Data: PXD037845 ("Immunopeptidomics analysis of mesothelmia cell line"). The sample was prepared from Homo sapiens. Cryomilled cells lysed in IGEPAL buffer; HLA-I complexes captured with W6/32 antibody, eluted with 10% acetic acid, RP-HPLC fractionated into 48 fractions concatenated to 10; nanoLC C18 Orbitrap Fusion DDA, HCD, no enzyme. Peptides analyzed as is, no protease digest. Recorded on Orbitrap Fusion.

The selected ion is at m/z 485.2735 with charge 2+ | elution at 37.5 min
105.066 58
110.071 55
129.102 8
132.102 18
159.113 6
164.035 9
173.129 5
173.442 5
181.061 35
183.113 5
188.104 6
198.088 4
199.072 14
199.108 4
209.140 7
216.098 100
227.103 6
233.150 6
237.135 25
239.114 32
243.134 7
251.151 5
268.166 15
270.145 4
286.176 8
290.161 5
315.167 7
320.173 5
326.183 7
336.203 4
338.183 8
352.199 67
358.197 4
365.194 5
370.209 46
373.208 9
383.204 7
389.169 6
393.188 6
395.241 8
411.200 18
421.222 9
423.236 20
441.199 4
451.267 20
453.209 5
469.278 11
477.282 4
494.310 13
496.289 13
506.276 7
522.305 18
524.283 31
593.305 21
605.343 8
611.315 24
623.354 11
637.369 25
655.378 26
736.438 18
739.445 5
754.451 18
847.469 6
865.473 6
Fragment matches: 132.102: y1, 233.150: y2, 370.209: y3, 469.278: y4, 655.378: y6, 754.451: y7, 216.098: b2, 315.167: b3, 352.199: y3-H2O, 451.267: y4-H2O, 637.369: y6-H2O, 736.438: y7-H2O, 865.473: y8-NH3, 198.088: b2-H2O, 199.072: b2-NH3, 188.104: a2, 209.140: internal VH-CO, 237.135: internal VH, 239.114: internal HT, 268.166: internal VSV-H2O, 286.176: internal VSV, 320.173: internal VHT-H2O, 336.203: internal VVH, 338.183: internal VHT, 423.236: internal SVVH, 110.071: immonium H
Best candidate: SQVSVVHTL
Posterior probability: 0.99
Molecular formula: C42H72N12O14 | Monoisotopic mass: 968.5291 Da | Precursor error: +3.5 ppm | Source protein: SPRY domain-containing protein 4 (SPRYD4, Q8WW59) | Residues: 168-176 | Organism: Homo sapiens | Order not shown by the fragments: S1-Q2, S4-V5